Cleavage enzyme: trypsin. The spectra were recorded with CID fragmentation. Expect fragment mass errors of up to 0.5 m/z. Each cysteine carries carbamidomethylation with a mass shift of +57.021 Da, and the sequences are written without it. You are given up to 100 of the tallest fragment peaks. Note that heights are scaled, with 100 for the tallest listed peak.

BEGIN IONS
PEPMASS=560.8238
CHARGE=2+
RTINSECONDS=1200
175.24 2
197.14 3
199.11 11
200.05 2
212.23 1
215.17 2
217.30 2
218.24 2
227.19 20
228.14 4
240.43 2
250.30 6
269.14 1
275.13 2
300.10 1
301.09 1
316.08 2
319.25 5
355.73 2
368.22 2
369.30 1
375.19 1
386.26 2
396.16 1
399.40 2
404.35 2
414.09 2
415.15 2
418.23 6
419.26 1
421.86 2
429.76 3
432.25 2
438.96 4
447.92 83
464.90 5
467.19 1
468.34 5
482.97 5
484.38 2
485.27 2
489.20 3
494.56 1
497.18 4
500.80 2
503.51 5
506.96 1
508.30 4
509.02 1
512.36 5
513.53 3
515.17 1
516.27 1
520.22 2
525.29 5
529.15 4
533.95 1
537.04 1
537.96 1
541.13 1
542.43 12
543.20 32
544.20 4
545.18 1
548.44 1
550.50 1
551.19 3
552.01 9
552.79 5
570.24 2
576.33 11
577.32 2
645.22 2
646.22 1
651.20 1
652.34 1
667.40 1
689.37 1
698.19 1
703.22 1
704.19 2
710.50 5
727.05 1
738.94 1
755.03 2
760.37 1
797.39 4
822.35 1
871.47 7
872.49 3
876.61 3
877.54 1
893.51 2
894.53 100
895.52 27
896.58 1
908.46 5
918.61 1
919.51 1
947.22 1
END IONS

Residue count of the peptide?
Length: 11 residues.

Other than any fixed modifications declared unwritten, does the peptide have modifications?
Yes. The peptide carries the following: a heavy SILAC label on K5 and a heavy SILAC label on K11.

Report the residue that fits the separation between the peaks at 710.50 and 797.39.
Taking the difference yields 86.89, in agreement with serine (S), residue mass 87.03.

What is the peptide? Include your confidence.
PEPSK[Label:13C(6)]SAPAPK[Label:13C(6)], 99%

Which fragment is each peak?
a2 = 199.11, b2 = 227.19, y2 = 250.30, y7++ = 355.73, y4 = 418.23, y4 M+1 = 419.26, y9++ = 447.92, y10++ = 512.36, precursor-H2O++ = 552.01, y6 = 576.33, y6 M+1 = 577.32, y7 = 710.50, y8 = 797.39, b9 = 871.47, b9 M+1 = 872.49, y9-H2O = 876.61, y9 = 894.53, y9 M+1 = 895.52

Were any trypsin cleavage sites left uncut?
Zero.

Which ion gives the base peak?
mz=894.53; ion=y9; description=the last 9 residues (PSKSAPAPK), charge 1+